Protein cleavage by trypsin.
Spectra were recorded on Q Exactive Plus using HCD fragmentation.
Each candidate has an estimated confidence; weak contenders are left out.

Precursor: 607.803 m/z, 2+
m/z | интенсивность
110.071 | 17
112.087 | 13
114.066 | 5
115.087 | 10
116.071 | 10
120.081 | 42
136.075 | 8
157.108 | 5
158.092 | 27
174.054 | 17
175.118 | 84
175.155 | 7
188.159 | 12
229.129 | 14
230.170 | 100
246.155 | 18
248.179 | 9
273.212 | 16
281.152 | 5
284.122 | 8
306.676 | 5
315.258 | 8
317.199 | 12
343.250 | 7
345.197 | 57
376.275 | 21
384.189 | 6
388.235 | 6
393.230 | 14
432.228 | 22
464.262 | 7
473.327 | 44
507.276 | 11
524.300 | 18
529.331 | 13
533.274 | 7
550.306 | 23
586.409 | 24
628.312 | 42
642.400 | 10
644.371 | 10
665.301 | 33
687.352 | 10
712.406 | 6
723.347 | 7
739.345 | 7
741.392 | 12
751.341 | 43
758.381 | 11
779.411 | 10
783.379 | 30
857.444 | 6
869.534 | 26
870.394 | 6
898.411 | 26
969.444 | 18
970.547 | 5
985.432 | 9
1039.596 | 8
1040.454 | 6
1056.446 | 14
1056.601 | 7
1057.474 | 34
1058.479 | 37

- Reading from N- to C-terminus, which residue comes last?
  Arginine [R].

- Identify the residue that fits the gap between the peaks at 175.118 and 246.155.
  Spacing 71.037 -> alanine (A), residue mass 71.037.

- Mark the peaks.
  175.12 y1 +R | 246.16 y2 +A | 464.26 y4 +FA | 783.38 y6 +TW(diox) | 317.20 b1 +(tmt)-S | 432.23 b2 +D | 533.27 b3 +T | 751.34 b4 +W(diox) | 898.41 b5 +F | 969.44 b6 +A | 157.11 y1-H2O | 158.09 y1-NH3 | 229.13 y2-NH3 | 665.30 y5-NH3 | 723.35 a4 | 112.09 Imm-R-NH3 | 120.08 Imm-F | 230.17 tag ion

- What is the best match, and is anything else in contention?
  1. (tmt)-SDTW(diox)FAAR (confidence 0.90)